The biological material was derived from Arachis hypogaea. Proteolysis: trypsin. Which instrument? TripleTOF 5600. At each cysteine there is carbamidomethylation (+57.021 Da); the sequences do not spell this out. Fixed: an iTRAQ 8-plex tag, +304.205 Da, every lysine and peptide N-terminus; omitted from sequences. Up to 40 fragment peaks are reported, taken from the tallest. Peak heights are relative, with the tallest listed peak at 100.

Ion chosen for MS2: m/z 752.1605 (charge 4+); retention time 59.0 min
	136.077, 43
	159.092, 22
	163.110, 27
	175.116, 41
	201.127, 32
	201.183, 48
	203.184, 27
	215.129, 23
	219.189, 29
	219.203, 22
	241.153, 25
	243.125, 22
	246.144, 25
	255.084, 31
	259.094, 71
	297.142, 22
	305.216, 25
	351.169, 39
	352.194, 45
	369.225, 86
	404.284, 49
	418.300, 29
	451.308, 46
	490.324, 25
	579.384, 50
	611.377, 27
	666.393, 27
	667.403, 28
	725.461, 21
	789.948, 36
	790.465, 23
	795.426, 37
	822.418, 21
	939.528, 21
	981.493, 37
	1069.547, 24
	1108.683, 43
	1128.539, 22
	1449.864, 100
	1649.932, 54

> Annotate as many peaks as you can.
y1: 175.12
y3: 369.23
y6: 666.39
y7: 795.43
y9: 981.49
y10: 1128.54
b3 2+: 490.32
b4: 1108.68
b5 2+: 611.38
b7: 1449.86
b8 2+: 789.95
b9: 1649.93
b11 2+: 939.53
y3-NH3: 352.19

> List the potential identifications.
KIEELLDEAVEFADESPLPPR 99%

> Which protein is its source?
Pyruvate dehydrogenase E1 component subunit alpha (Ahy_B02g057704, A0A445ACP5), residues 319 to 339.

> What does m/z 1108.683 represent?
It is b4 at m/z 1108.683: the first 4 residues (KIEE), charge 1+.

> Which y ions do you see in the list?
y1, y3, y6, y7, y9 and y10.

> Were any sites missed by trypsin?
1 found, after K1.